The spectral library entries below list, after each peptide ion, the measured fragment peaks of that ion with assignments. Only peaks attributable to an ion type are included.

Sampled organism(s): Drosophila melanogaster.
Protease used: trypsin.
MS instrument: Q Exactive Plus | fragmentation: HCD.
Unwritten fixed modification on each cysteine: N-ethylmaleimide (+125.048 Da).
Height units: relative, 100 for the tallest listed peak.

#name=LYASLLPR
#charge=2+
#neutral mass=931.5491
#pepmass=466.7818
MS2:
70.066|17%[imm. P] 86.097|98%[imm. L/I]
136.076|58%[imm. Y] 158.092|3%[y1-NH3]
175.119|15%[y1] 183.113|7%[int SL-H2O]
201.124|78%[int SL] 207.113|5%[int YA-CO]
235.108|3%[int YA] 249.160|86%[a2]
255.145|8%[y2-NH3] 272.172|16%[y2]
277.155|29%[b2] 348.190|4%[b3]
385.255|7%[y3] 498.340|5%[y4]
585.372|35%[y5] 656.409|100%[y6]
819.471|19%[y7]
END
ID confidence: almost certain

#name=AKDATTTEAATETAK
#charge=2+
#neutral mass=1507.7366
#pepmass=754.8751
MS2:
129.103|100%[y1-H2O] 130.086|3%[y1-NH3]
147.113|8%[y1] 183.113|7%[b2-NH3]
200.140|45%[b2] 218.150|10%[y2]
254.114|4%[int EAA-H2O] 272.124|7%[int EAA]
297.156|6%[b3-H2O] 315.167|24%[b3]
319.199|12%[y3] 358.208|3%[a4]
386.204|17%[b4] 448.240|8%[y4]
469.241|8%[b5-H2O] 487.252|9%[b5]
549.289|11%[y5] 570.290|5%[b6-H2O]
588.299|7%[b6] 620.326|11%[y6]
671.338|3%[b7-H2O] 672.819|3%[b14-H2O++]
689.347|3%[b7] 691.365|20%[y7]
719.359|17%[y14++] 745.870|45%[precursor-H2O++]
800.374|4%[b8-H2O] 818.389|4%[b8]
820.406|11%[y8] 921.452|26%[y9]
960.460|5%[b10] 1022.499|41%[y10]
1123.548|39%[y11] 1172.542|3%[b12-H2O]
1190.550|6%[b12] 1194.586|25%[y12]
1291.593|11%[b13] 1309.612|70%[y13]
1344.626|3%[b14-H2O]
END
ID confidence: almost certain

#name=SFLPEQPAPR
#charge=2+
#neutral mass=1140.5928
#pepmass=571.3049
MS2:
84.045|11%[imm. E-H2O] 86.097|100%[imm. L/I]
101.071|11%[imm. Q] 102.055|10%[imm. E]
112.087|3%[imm. R-NH3] 120.081|13%[imm. F]
175.119|18%[y1] 183.149|5%[int LP-CO]
199.108|4%[int PE-CO] 207.113|35%[a2]
211.144|5%[int LP] 226.119|3%[int QP]
227.103|8%[int PE] 235.108|56%[b2]
272.172|3%[y2] 348.192|6%[b3]
355.161|10%[int PEQ] 397.712|42%[y7++]
440.262|20%[y4] 454.254|21%[y8++]
568.320|10%[y5] 697.362|6%[y6]
794.416|76%[y7] 907.500|9%[y8]
END
ID confidence: almost certain

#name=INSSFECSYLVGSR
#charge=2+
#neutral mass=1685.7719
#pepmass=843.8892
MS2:
120.081|52%[imm. F] 136.076|17%[imm. Y]
175.119|36%[y1] 200.140|18%[a2]
202.082|19%[int NS] 211.108|17%[b2-NH3]
228.134|75%[b2] 277.119|12%[int FE]
297.156|13%[b3-H2O] 315.166|22%[b3]
319.173|100%[y3] 384.188|17%[b4-H2O]
418.241|37%[y4] 531.325|25%[y5]
694.391|18%[y6] 781.419|35%[y7]
1009.477|84%[y8] 1138.521|96%[y9]
1285.589|67%[y10] 1372.624|52%[y11]
1459.652|89%[y12] 1573.692|17%[y13]
END
ID confidence: almost certain